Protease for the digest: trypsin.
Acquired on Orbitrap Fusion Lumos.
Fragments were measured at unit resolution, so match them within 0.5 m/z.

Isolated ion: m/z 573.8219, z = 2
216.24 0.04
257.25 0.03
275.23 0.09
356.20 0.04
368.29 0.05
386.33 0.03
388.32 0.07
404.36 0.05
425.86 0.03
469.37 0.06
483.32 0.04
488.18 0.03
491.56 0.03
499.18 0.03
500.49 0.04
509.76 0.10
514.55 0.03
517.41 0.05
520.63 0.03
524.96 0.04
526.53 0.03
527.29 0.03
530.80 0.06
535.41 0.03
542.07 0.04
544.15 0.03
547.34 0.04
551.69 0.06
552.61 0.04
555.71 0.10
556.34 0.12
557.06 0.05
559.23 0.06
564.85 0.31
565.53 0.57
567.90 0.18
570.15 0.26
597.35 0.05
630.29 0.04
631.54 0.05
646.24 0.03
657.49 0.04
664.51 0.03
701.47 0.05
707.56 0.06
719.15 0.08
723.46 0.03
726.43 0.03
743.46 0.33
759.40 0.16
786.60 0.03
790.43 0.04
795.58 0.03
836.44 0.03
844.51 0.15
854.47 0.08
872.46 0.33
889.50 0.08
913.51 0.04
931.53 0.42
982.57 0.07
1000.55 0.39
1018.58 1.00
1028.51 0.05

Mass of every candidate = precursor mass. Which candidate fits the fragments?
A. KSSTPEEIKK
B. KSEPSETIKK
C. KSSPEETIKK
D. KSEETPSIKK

Result: A, KSSTPEEIKK.

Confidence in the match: 99%
What each peak is: {"b2": 216.24, "y2-H2O": 257.25, "y2 or a3": 275.23, "y3": 388.32, "b4": 404.36, "b5-H2O": 483.32, "y9++": 509.76, "y4": 517.41, "p-H2O++": 564.85, "b6": 630.29, "y6-NH3": 726.43, "y6": 743.46, "b7": 759.40, "y7": 844.51, "b8-H2O": 854.47, "b8": 872.46, "y8-H2O": 913.51, "y8": 931.53, "b9-H2O": 982.57, "b9": 1000.55, "y9": 1018.58}